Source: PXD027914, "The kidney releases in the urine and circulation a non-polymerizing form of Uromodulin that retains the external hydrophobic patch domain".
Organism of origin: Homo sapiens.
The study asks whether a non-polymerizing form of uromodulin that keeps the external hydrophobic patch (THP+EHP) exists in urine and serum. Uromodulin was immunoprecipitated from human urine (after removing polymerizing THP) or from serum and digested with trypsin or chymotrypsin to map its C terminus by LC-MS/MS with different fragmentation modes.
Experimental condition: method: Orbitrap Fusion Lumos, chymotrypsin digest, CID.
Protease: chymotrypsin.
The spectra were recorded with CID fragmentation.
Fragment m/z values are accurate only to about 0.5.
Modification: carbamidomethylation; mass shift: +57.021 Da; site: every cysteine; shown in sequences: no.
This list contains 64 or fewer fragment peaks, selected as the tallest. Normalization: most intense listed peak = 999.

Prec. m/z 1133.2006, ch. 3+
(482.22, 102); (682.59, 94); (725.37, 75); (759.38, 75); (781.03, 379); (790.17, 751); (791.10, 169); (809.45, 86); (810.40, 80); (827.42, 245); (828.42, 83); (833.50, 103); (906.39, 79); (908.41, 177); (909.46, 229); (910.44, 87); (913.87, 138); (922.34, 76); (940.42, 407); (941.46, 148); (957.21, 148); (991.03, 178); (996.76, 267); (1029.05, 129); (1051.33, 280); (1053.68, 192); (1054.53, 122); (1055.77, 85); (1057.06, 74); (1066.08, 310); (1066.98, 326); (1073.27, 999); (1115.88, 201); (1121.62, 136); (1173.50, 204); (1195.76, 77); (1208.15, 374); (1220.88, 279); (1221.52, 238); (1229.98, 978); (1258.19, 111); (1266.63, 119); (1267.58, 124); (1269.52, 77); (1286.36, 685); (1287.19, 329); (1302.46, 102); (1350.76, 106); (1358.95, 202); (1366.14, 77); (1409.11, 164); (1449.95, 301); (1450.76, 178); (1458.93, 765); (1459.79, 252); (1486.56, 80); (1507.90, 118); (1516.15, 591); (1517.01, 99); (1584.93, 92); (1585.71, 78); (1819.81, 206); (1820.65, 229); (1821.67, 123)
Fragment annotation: y3 +NWY = 482.22, y8 = 940.42, y9 +I = 1053.68, y17 = 1819.81, y24^2 = 1286.36, y31^2 = 1584.93, b9 = 827.42, b16^2 = 790.17, b17^2 +S = 833.50, b18^2 +C = 913.87, b19^2 +S = 957.21, b21^2 +GS = 1029.05, b23^2 +SS = 1115.88, b24^2 +N = 1173.50, b25^2 +I = 1229.98, b26^2 +G = 1258.19, b28^2 +SN = 1358.95, b30^2 +TV = 1458.93, b31^2 +N = 1516.15, y8-H2O = 922.34, b9-H2O = 809.45, b10-H2O = 906.39, b16-H2O^2 = 781.03, b25-H2O^2 = 1220.88, b30-H2O^2 = 1449.95, b29^2 or y27^2 = 1409.11, b9 13C = 828.42, y8 13C = 941.46, y9 13C = 1054.53, y17 13C = 1820.65
Suggested sequence: TQPPSASGTPGQRVTISCSGSSSNIGSNTVNWY [90%]
Molecular formula: C141H221N43O53S
Calculated mass: 3396.5641 Da
Mass error: +4.7 ppm
Intensity explained: 57%
Bonds covered: 14 of 32
Precursor neutral mass: 3396.580 Da
Residues the ladder does not order: T1-Q2, P3-T9, P10-I16, G20-S21, S27-N28, T29-V30, W32-Y33